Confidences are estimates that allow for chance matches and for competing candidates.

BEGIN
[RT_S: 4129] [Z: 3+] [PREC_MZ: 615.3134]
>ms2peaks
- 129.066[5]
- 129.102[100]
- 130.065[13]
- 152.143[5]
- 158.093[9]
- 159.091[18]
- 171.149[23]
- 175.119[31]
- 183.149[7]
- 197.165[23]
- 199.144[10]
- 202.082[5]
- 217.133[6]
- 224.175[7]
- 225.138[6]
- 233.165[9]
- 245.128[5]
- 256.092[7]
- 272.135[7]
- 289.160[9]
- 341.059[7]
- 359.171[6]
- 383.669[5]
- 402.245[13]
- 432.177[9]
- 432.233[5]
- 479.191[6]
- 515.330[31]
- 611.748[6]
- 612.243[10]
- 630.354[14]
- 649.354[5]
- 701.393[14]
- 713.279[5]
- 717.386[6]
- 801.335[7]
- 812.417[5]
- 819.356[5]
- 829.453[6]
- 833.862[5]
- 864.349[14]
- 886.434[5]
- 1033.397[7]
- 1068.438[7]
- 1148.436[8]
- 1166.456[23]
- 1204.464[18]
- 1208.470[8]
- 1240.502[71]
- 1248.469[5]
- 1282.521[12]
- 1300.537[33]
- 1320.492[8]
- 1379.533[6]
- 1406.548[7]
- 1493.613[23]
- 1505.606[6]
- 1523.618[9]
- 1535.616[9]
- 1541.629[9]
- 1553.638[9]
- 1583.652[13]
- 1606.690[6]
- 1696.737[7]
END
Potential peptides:
1. VVNSPFNQEQADLLNR	99%
Theoretical neutral mass: 1842.9224 Da
Explained intensity: 23%
Backbone bonds with an ion: 9 of 15
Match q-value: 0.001
From protein: assimilatory sulfite reductase (NADPH) (BG04_31, A0A0B6AJV0)
Order not shown by the fragments: N3-Q8
Fragment matches:
- 158.093: y1-NH3
- 171.149: a2
- 175.119: y1
- 199.144: b2
- 272.135: y2-NH3
- 289.160: y2
- 359.171: internal PFN
- 402.245: y3
- 515.330: y4
- 630.354: y5
- 701.393: y6
- 812.417: y7-NH3
- 829.453: y7
- 886.434: b8

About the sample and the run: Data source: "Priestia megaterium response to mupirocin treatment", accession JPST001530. The sample was taken from Priestia megaterium NBRC 15308 = ATCC 14581. Sample details: strain: NBRC 15308 (ATCC 14581). Digestion of the proteins employed trypsin. The instrument in this experiment was Q Exactive.